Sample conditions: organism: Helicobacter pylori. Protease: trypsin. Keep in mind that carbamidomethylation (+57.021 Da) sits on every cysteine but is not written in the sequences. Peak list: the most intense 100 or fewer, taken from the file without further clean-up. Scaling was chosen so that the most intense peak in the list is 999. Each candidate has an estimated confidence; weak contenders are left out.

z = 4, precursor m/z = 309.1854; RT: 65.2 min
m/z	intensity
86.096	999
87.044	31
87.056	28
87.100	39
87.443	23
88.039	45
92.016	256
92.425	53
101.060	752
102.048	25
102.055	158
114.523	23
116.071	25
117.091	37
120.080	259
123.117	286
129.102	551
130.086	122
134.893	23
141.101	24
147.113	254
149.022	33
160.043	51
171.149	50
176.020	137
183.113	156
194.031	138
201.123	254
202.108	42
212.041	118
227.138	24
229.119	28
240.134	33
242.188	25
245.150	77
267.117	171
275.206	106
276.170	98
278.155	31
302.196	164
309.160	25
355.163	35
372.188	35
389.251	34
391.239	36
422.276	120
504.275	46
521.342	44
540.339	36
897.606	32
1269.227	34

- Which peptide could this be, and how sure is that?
  KENLEVVFKK, probability 0.99

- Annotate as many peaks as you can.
  86.096: imm L/I
87.056: imm N
87.100: imm L/I isotope
102.055: imm E
120.080: imm F
129.102: y1-H2O
130.086: y1-NH3
147.113: y1
240.134: b2-H2O
275.206: y2
302.196: y5-NH3++
355.163: b3-NH3
372.188: b3
422.276: y3
521.342: y4

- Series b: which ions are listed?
  b3.

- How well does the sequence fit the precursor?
  theoretical_mz=309.1855; error=-0.3 ppm.

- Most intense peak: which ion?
  The ion at m/z 86.096 is imm L/I, corresponding to the immonium ion of leucine or isoleucine.

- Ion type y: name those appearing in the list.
  y1, y2, y3 and y4.